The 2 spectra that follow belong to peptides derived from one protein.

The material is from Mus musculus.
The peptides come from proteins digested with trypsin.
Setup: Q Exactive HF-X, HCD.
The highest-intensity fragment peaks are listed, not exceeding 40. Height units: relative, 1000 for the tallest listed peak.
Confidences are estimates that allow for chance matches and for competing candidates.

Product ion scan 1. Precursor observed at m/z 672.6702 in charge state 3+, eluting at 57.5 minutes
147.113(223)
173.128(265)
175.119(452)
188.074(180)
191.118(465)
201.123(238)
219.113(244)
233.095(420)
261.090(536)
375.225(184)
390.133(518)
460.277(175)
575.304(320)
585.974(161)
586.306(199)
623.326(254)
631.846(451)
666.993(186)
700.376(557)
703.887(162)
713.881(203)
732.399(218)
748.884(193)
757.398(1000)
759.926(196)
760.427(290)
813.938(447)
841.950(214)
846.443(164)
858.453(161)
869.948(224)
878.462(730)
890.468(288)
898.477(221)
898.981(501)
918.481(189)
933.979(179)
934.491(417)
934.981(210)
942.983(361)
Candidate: MEEINHLEAAESIAFRR, high, 99%
What each peak is: 175.12 = y1; 375.23 = y6 2+; 575.30 = y10 2+; 631.85 = y11 2+; 700.38 = y12 2+; 757.40 = y13 2+; 813.94 = y14 2+; 878.46 = y15 2+; 585.97 = y15 3+; 942.98 = y16 2+; 261.09 = b2; 390.13 = b3; 460.28 = y3-H2O; 748.88 = y13-NH3 2+; 869.95 = y15-NH3 2+; 933.98 = y16-H2O 2+; 233.10 = a2; 666.99 = p-NH3 3+; 173.13 = int(SI-CO); 191.12 = int(AF-CO); 201.12 = int(SI); 219.11 = int(AF); 586.31 = y15 3+ 13C

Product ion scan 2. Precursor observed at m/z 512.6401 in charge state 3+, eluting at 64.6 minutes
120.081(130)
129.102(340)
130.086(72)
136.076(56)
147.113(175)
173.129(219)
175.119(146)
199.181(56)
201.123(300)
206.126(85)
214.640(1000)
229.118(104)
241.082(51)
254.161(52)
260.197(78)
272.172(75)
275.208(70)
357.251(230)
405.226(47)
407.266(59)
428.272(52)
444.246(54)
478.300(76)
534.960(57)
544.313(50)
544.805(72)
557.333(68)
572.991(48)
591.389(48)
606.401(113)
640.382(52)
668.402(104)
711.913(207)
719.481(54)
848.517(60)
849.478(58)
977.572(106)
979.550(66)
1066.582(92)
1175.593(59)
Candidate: LSLLRQNAPWPLK, high, 99%
What each peak is: 147.11 = y1; 260.20 = y2; 357.25 = y3; 272.17 = y4 2+; 640.38 = y5; 668.40 = y11 2+; 711.91 = y12 2+; 201.12 = b2; 129.10 = y1-H2O; 130.09 = y1-NH3; 173.13 = a2

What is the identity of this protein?
Unconventional myosin-IXb (Myo9b, Q9QY06).